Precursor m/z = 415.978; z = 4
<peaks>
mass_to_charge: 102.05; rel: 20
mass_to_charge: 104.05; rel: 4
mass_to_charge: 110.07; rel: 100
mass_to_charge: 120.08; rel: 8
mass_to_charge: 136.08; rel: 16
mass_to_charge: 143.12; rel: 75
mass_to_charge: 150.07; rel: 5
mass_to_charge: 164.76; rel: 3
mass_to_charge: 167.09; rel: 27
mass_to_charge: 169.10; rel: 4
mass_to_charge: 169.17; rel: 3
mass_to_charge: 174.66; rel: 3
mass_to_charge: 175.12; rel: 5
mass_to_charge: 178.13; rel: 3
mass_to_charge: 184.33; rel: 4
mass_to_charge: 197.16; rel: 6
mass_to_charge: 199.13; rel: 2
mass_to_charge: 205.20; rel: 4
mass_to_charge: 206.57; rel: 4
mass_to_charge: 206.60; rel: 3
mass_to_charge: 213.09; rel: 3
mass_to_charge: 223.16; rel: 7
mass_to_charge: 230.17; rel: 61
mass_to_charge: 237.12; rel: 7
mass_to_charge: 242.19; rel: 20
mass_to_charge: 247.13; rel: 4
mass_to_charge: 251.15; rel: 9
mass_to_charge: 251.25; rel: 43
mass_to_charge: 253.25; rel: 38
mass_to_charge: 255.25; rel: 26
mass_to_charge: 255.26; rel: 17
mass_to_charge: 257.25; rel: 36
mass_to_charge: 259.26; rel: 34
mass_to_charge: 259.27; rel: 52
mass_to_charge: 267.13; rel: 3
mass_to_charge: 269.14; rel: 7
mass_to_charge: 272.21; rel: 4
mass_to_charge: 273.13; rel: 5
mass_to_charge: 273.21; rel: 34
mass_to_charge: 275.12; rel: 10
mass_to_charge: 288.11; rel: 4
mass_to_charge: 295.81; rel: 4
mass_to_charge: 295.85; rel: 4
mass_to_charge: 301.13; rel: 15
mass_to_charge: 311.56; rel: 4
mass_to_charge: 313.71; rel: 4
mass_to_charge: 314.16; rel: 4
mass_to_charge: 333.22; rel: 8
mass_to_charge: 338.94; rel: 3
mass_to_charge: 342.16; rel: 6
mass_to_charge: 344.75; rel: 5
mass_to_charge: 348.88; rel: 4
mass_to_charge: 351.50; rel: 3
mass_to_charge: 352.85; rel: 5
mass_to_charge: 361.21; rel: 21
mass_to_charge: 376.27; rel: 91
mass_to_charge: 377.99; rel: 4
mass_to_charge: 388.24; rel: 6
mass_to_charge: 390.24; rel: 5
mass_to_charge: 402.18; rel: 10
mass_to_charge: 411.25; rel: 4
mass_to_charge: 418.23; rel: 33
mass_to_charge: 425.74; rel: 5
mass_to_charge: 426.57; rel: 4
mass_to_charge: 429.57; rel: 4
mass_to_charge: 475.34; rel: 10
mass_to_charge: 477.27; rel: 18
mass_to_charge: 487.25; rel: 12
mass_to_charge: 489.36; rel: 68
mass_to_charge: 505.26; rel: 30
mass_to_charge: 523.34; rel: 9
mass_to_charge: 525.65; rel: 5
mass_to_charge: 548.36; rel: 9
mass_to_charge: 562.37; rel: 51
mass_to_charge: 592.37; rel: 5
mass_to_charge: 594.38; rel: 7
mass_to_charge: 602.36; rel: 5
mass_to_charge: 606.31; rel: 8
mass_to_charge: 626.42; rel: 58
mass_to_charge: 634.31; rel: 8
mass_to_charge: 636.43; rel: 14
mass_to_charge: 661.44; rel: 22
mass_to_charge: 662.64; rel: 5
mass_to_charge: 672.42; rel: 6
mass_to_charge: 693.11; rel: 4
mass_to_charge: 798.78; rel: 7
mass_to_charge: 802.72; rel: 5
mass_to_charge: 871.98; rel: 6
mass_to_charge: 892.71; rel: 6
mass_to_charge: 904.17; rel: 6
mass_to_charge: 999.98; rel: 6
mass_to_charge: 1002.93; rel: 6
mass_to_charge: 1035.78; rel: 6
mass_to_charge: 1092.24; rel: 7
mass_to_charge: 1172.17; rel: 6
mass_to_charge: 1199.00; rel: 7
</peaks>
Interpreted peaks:
y1	376.27
y2	489.36
y3	626.42
y3(2+)	313.71
b1	361.21
b2	418.23
b3	505.26
b4	634.31
b3-H2O	487.25
a1	333.22
a2	390.24
a3	477.27
a4	606.31
int. TYH	402.18
imm. E	102.05
imm. M	104.05
imm. H	110.07
imm. Y	136.08
cleaved tag	230.17
ID: [+229.1629]-MGSETYHHLK[+229.1629] (very high)
Bonds covered: 7 of 9
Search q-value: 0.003
Observed mass: 1659.883 Da
Order not fixed by the main ion series: T5-H7

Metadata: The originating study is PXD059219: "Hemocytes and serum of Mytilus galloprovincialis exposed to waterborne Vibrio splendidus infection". The sample derives from Mytilus galloprovincialis. Conditions of this sample: run type: fraction series; material: hemocytes; tmt mix: 5 control and 5 Vibrio splendidus infected pools; fraction: high pH fraction 5. Cleavage enzyme: trypsin. What were the spectra measured on? LTQ Orbitrap Elite.